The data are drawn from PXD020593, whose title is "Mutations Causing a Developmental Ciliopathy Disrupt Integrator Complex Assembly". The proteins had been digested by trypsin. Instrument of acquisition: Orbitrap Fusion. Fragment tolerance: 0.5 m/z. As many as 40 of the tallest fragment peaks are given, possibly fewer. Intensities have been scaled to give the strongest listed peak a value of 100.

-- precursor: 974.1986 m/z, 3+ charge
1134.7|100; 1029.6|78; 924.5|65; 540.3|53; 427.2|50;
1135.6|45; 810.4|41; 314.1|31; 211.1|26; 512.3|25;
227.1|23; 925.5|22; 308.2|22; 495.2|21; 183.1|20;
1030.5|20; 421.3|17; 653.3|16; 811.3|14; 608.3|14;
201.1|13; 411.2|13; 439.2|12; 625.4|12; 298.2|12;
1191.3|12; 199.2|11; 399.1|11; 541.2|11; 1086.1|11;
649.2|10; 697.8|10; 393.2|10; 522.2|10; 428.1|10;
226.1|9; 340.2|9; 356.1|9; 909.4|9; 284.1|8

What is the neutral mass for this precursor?
The neutral mass is 2919.574 Da, from (m/z − 1.00728) × 3.

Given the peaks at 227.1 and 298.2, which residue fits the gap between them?
The residue mass of alanine (A) is 71.0, which matches the gap of 71.1.

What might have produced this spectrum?
LLAELLPLPLPMPQPLC[+57.0215]DQLQQQHK
Certainty: very strong

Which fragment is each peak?
a(2) = 199.2; b(2) = 227.1; y(2) = 284.1; b(3) = 298.2; b(4) = 427.2; b(4) M+1 = 428.1; a(5) = 512.3; y(4)-H2O or b(5)-H2O = 522.2; y(4) or b(5) = 540.3; a(6) = 625.4; y(10)^2+ = 649.2; b(6) = 653.3; y(11)^2+ = 697.8; y(13)^2+ = 810.4; y(7) = 909.4; y(15)^2+ = 924.5; y(17)^2+ = 1029.6; y(18)^2+ = 1086.1; y(19)^2+ = 1134.7; b(21)^2+ or y(20)^2+ = 1191.3

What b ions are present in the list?
b2, b3, b4 and b6.